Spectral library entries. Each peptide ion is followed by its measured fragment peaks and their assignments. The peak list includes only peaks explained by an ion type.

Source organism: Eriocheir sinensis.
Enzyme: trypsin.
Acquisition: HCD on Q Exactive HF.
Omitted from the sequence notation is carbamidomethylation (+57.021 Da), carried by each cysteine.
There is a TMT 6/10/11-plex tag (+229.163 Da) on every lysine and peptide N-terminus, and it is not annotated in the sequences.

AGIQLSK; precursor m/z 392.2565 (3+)
101.071(33%) immonium Q
223.152(1%) y2-H2O++
230.170(29%) tag ion
232.157(4%) y2++
273.212(3%) a1+
301.207(8%) b1+
330.233(6%) a2+
343.723(3%) y4-H2O++
358.228(75%) b2+
376.275(42%) y1+
443.318(30%) a3+
445.298(3%) y2-H2O+
463.307(100%) y2+
471.312(79%) b3+
558.381(4%) y3-H2O+
571.376(8%) a4+
576.391(37%) y3+
582.343(2%) b4-NH3+
599.371(45%) b4+
687.423(8%) y4-NH3+
712.453(2%) b5+
Chance of being right: 0.98

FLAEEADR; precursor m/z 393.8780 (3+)
102.055(57%) immonium E
112.087(6%) immonium R-NH3
120.081(6%) immonium F
158.092(15%) y1-NH3+
173.092(7%) int AE-CO
175.119(77%) y1+
183.076(5%) int AE-H2O
201.087(7%) int AE
230.170(56%) tag ion
273.119(12%) y2-NH3+
290.146(19%) y2+
344.157(5%) y3-NH3+
349.243(22%) a1+
361.183(52%) y3+
377.238(100%) b1+
462.328(17%) a2+
472.215(17%) y4-H2O+
490.226(44%) y4+
490.322(92%) b2+
533.364(9%) a3+
561.359(52%) b3+
601.257(20%) y5-H2O+
619.268(21%) y5+
662.405(3%) a4+
690.308(4%) y6+
690.401(12%) b4+
Chance of being right: 0.99

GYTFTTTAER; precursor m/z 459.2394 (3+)
102.055(15%) immonium E
120.081(100%) immonium F
136.076(9%) immonium Y
158.092(6%) y1-NH3+
175.119(30%) y1+
230.170(80%) tag ion
287.191(10%) b1+
375.199(18%) y3+
422.260(11%) a2+
450.255(28%) b2+
476.246(27%) y4+
523.307(11%) a3+
533.293(13%) b3-H2O+
551.302(57%) b3+
577.293(23%) y5+
670.375(11%) a4+
678.341(15%) y6+
698.370(13%) b4+
Chance of being right: 0.99

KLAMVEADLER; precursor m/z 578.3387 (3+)
102.055(15%) immonium E
112.087(6%) immonium R-NH3
158.092(7%) y1-NH3+
175.119(75%) y1+
230.170(33%) tag ion
294.217(14%) b1++
350.759(20%) b2++
386.278(30%) b3++
417.245(50%) y3+
451.798(24%) b4++
501.333(21%) b5++
565.854(27%) b6++
572.340(6%) precursor-H2O+++
601.374(11%) b7++
603.308(11%) y5+
658.885(100%) b8++
715.429(8%) b9++
732.352(11%) y6+
779.947(7%) b10++
831.418(7%) y7+
902.590(5%) b4+
962.464(10%) y8+
1033.494(11%) y9+
1146.580(8%) y10+
Chance of being right: 0.99